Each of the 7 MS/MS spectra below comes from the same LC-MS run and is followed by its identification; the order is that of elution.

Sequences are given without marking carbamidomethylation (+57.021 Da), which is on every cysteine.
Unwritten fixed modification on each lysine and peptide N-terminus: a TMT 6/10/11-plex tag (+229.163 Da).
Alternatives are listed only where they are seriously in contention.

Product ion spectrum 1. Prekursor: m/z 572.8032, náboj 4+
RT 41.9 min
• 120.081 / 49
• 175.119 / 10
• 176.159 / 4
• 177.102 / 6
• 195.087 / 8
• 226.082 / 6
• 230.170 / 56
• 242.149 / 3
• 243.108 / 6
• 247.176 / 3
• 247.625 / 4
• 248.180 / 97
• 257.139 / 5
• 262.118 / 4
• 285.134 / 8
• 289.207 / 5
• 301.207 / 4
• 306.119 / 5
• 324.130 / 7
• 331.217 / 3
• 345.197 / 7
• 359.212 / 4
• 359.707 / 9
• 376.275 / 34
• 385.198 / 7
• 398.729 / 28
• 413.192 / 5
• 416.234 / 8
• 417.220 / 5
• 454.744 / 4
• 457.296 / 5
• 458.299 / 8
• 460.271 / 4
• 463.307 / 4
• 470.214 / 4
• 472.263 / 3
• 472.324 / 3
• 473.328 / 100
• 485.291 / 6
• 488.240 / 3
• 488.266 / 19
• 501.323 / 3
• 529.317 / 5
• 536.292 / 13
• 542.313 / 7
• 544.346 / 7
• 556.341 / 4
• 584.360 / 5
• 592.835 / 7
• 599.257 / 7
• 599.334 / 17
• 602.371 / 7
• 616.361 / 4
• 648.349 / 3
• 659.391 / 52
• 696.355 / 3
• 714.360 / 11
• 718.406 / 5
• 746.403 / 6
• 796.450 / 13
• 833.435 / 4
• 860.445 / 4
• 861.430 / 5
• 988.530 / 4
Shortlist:
1) DPSAGGFNQLGAFHGEPK with an M+1 precursor (firm, 99%)
Matched peaks: 120.081: immonium F, 195.087: int HG, 230.170: intact tag, 242.149: int QL, 243.108: int NQ, 257.139: int FH-CO, 262.118: int FN, 285.134: int FH, 306.119: int HGE-H2O, 324.130: int HGE, 345.197: b1, 376.275: y1, 398.729: y5++, 413.192: int GAFH, 472.263: y6++, 473.328: y2, 536.292: y8++, 584.360: y3-H2O, 592.835: y9++, 602.371: y3, 659.391: y4, 696.355: b6-H2O, 714.360: b6, 796.450: y5, 833.435: a7, 861.430: b7

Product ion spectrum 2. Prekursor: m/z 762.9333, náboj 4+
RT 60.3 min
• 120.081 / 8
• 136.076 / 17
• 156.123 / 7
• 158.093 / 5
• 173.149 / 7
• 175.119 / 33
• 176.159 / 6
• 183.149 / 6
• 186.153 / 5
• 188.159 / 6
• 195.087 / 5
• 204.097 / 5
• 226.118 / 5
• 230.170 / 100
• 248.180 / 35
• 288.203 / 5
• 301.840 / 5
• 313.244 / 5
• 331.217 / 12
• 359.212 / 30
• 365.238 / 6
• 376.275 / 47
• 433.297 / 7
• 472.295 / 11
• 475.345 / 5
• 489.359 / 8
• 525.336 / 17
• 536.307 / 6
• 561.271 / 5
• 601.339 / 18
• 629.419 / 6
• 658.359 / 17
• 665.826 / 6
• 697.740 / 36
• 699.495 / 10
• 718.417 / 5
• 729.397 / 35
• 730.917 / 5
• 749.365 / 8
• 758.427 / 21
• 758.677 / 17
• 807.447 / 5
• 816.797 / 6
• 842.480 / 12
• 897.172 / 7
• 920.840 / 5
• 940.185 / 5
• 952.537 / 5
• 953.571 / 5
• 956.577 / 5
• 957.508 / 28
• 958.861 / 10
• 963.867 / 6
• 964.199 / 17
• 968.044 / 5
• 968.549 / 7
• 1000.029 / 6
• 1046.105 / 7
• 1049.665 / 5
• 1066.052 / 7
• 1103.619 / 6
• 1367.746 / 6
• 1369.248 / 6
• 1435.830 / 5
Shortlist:
1) ELEGALDNANKANAEYLKQIR with an M+1 precursor (firm, 99%)
Matched peaks: 136.076: immonium Y, 158.093: y1-NH3, 175.119: y1, 230.170: intact tag, 288.203: y2, 331.217: a1, 359.212: b1, 472.295: b2, 525.336: y6++, 601.339: b3, 658.359: b4, 697.740: y14+++, 729.397: b5, 758.427: p-NH3++++, 758.677: p-NH3++++ 13C, 807.447: b11++, 842.480: b6, 897.172: y20+++, 920.840: b19+++, 953.571: y12++, 957.508: b7, 1000.029: b15++, 1046.105: y14++, 1049.665: y6, 1103.619: y15++

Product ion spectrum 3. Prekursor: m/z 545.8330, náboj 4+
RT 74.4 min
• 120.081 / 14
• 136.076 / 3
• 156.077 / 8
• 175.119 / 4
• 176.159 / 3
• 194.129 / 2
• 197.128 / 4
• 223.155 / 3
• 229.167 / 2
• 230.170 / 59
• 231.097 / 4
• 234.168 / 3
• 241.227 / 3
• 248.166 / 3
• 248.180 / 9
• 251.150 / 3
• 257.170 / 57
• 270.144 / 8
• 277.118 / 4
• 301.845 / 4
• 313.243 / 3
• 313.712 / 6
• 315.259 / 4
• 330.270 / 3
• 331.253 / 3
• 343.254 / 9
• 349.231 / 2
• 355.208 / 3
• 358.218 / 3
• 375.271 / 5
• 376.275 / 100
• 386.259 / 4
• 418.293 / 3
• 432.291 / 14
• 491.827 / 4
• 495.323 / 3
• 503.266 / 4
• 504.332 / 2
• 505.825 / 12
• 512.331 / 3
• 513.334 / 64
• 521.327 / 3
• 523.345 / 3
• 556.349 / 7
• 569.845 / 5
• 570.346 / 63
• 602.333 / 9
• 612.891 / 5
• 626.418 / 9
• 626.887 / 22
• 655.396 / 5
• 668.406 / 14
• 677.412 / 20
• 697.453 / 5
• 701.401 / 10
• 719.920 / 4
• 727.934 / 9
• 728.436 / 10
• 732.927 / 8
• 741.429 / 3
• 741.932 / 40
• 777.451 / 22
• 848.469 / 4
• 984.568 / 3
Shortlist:
1) LYKFEITEALHK with an M+1 precursor (firm, 99%)
Matched peaks: 120.081: immonium F, 136.076: immonium Y, 223.155: int LH-CO, 230.170: intact tag, 231.097: int TE, 251.150: int LH, 257.170: y2++, 277.118: int FE, 313.712: y3++, 315.259: a1, 343.254: b1, 349.231: y4++, 376.275: y1, 432.291: b3++, 495.323: y2-H2O, 505.825: b4++, 513.334: y2, 521.327: int YK, 570.346: b5++, 626.418: y3, 626.887: b6++, 668.406: b7-H2O++, 677.412: b7++, 697.453: y4, 732.927: b8-H2O++, 741.932: b8++, 777.451: b9++

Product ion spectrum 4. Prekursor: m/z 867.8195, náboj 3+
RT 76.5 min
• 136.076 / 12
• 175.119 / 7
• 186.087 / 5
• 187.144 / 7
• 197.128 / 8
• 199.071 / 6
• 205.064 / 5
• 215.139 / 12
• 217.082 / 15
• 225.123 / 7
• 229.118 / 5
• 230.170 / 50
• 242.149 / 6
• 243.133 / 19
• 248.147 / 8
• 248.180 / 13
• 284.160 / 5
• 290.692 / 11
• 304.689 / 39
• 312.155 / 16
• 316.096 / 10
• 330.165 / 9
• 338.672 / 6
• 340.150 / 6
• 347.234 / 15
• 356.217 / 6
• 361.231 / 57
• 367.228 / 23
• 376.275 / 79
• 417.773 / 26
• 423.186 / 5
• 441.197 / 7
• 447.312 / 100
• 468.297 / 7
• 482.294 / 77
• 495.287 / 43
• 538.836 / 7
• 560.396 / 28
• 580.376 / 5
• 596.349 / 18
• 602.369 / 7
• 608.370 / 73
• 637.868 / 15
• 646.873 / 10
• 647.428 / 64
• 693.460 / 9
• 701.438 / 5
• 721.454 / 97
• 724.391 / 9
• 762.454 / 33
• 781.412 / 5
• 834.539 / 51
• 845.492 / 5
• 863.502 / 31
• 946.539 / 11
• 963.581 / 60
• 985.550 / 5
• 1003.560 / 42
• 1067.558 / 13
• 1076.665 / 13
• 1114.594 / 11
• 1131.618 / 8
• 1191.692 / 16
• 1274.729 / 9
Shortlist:
1) HQLIIEIDTLQGM[+15.9949]TDSLAK with an M+1 precursor (firm, 99%)
Matched peaks: 186.087: int QG, 187.144: int TL-CO, 197.128: int TL-H2O, 199.071: int DT-H2O, 205.064: int GM[+15.9949], 215.139: int TL, 217.082: int DT, 225.123: int IE-H2O, 229.118: int ID, 230.170: intact tag, 242.149: int QL, 243.133: int IE, 248.147: b2++, 304.689: b3++, 312.155: int IDT-H2O, 330.165: int IDT, 356.217: int IIE, 361.231: b4++, 367.228: b1, 376.275: y1, 417.773: b5++, 447.312: y2, 482.294: b6++, 495.287: b2, 538.836: b7++, 560.396: y3, 580.376: a3, 596.349: b8++, 608.370: b3, 637.868: b9-H2O++, 646.873: b9++, 647.428: y4, 693.460: a4, 721.454: b4, 762.454: y5, 834.539: b5, 845.492: y6-H2O, 863.502: y6, 946.539: y7-CH4SO, 963.581: b6, 1003.560: y8-CH4SO, 1067.558: y8, 1076.665: b7, 1131.618: y9-CH4SO, 1191.692: b8, 1274.729: b9-H2O

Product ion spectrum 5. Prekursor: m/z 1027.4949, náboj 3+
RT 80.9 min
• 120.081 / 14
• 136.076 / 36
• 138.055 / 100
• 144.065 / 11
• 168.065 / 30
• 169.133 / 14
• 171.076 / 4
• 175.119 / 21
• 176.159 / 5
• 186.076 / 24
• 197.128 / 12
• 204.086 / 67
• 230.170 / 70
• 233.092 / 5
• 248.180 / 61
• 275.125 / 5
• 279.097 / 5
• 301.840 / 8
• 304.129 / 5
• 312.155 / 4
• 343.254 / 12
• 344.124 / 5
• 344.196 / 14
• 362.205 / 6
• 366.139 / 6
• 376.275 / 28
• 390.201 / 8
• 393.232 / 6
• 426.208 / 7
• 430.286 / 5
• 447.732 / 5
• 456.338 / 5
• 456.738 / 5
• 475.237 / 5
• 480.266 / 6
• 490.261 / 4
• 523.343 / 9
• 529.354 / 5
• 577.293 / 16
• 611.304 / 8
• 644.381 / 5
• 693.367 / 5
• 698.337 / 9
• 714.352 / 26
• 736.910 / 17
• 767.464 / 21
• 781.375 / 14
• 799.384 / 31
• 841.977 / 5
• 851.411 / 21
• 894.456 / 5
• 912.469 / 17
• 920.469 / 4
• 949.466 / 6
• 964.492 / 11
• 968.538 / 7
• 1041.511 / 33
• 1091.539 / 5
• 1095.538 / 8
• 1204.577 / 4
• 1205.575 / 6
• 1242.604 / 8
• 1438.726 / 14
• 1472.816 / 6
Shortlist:
1) YSMSTLEYSAYDPVFMIHHSSLDR with an M+2 precursor (firm, 99%)
Matched peaks: 120.081: immonium F, 136.076: immonium Y, 175.119: y1, 230.170: intact tag, 312.155: int DPV, 344.196: int PVF, 393.232: b1, 426.208: y7++, 475.237: int PVFM, 480.266: b2, 490.261: y4, 577.293: y5, 611.304: b3, 698.337: b4, 714.352: y6, 781.375: b5-H2O, 799.384: b5, 851.411: y7, 894.456: b6-H2O, 912.469: b6, 964.492: y8, 1041.511: b7, 1095.538: y9, 1204.577: b8, 1205.575: b8 13C, 1242.604: y10, 1438.726: y12

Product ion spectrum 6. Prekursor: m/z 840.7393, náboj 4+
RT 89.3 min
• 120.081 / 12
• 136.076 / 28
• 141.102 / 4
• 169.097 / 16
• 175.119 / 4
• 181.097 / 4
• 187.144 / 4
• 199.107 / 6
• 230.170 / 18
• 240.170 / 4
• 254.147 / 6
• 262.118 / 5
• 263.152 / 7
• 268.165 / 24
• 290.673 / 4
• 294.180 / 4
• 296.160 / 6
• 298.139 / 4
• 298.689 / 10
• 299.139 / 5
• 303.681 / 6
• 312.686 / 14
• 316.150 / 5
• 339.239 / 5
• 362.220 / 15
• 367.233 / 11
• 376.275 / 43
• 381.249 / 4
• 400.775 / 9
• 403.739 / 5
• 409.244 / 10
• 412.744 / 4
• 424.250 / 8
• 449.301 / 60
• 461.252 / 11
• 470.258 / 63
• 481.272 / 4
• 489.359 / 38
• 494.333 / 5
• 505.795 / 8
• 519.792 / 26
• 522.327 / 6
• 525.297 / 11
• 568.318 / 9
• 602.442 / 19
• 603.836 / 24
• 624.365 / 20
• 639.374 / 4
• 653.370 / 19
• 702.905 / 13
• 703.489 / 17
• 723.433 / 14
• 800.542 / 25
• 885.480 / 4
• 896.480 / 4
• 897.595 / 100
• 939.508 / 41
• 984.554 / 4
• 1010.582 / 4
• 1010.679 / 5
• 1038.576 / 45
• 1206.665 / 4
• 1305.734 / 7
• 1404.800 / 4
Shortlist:
1) GHTVVTDVPAVVFNSGLVYYIPPTIIK with an M+2 precursor (firm, 98%)
Matched peaks: 120.081: immonium F, 136.076: immonium Y, 141.102: int PA-CO, 169.097: int PA, 181.097: int PT-H2O, 199.107: int PT, 230.170: intact tag, 254.147: b3-H2O++, 262.118: int FN, 263.152: b3++, 268.165: int VPA, 296.160: int PPT, 298.139: int VTD-H2O, 303.681: b4-H2O++, 312.686: b4++, 316.150: int VTD, 362.220: b5++, 367.233: int VPAV, 376.275: y1, 400.775: y5++, 403.739: b6-H2O++, 409.244: int IPPT, 412.744: b6++, 424.250: b2, 449.301: y6++, 461.252: b7-H2O++, 470.258: b7++, 489.359: y2, 519.792: b8++, 522.327: int PPTII, 525.297: b3, 568.318: b9++, 602.442: y3, 603.836: b10++, 624.365: b4, 653.370: b11++, 702.905: b12++, 703.489: y4, 723.433: b5, 800.542: y5, 896.480: b16-H2O++, 897.595: y6, 939.508: b7, 1010.582: a8, 1010.679: y7, 1038.576: b8, 1206.665: b10, 1305.734: b11, 1404.800: b12

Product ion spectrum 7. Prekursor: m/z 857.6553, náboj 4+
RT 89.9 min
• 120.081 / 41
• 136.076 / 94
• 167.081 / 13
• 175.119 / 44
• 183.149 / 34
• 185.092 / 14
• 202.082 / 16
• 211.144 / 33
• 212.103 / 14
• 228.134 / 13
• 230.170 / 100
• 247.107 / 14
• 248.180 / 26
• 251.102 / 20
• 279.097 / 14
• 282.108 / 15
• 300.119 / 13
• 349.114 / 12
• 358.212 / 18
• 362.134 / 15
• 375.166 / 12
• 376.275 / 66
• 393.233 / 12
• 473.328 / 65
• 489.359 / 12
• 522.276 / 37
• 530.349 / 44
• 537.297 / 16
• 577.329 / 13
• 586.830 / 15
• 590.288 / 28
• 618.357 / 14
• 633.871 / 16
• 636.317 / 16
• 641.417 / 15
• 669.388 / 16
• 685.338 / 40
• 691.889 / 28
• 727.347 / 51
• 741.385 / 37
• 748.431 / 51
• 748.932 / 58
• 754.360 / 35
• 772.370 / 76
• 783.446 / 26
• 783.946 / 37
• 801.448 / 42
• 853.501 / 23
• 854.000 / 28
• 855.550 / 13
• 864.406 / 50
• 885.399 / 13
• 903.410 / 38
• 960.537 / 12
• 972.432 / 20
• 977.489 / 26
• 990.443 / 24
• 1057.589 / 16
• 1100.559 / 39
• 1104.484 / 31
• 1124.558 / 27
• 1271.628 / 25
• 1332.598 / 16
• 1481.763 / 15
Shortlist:
1) YEYSMSNLDYTAYDPIFFLHHSNVDR with an M+1 precursor (firm, 99%)
Matched peaks: 120.081: immonium F, 136.076: immonium Y, 175.119: y1, 183.149: int PI-CO, 202.082: int SN, 211.144: int PI, 228.134: int NL, 230.170: intact tag, 251.102: int YS, 279.097: int DY, 358.212: int PIF, 393.233: b1, 522.276: b2, 590.288: y5, 636.317: y10++, 685.338: b3, 727.347: y6, 741.385: y12++, 754.360: b4-H2O, 772.370: b4, 864.406: y7, 885.399: b5-H2O, 903.410: b5, 972.432: b6-H2O, 977.489: y8, 990.443: b6, 1104.484: b7, 1124.558: y9, 1271.628: y10, 1332.598: b9, 1481.763: y12

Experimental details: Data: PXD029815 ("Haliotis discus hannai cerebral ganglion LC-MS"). The specimen is from Haliotis discus hannai. The study asks why abalone movement behaviour differs between day and night. Cerebral ganglia of Haliotis discus hannai were collected at midnight (group D) and noon (group L) and compared by TMT quantitative proteomics; the labelled peptide mix was fractionated into 10 fractions, each run once. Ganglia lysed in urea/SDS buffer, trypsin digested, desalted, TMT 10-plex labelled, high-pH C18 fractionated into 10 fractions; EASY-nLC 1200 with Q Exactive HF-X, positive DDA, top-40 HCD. Conditions of this sample: run type: fraction series; material: cerebral ganglion; time of day: 00:00 (group D) and 12:00 (group L) mixed in TMT set. Peptides were produced with trypsin as the protease. Fragmentation method: HCD.